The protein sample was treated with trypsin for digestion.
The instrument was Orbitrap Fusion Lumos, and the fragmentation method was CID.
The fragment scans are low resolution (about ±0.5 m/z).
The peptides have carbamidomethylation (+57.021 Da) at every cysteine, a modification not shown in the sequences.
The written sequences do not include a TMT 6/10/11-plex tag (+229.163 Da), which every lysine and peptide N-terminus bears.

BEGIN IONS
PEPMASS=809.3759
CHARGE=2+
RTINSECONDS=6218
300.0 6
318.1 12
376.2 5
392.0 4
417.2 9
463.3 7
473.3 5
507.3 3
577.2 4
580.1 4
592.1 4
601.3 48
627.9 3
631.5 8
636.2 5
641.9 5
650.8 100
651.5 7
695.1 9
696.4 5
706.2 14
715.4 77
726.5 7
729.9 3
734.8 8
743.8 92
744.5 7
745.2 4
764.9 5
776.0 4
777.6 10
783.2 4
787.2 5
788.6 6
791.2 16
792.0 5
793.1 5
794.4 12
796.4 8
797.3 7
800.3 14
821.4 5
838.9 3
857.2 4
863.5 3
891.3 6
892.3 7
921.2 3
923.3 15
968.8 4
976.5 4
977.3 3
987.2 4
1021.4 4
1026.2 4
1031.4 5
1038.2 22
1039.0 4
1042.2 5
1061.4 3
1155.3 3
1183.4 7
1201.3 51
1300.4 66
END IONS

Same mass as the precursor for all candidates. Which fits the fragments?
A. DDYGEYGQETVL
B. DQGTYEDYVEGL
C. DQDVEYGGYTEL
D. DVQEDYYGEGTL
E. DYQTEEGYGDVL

DQGTYEDYVEGL (B).

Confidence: 0.99
Annotation:
  1300.4 b9
  1201.3 b8
  1038.2 b7
  923.3 b6
  800.3 precursor-H2O++
  794.4 b5
  318.1 y3
  695.1 y6
  417.2 y4
  1183.4 b8-H2O
  300.0 y3-H2O
  473.3 b2
  1021.4 b7-NH3
  580.1 y5
  987.2 y8
  1039.0 b7 M+1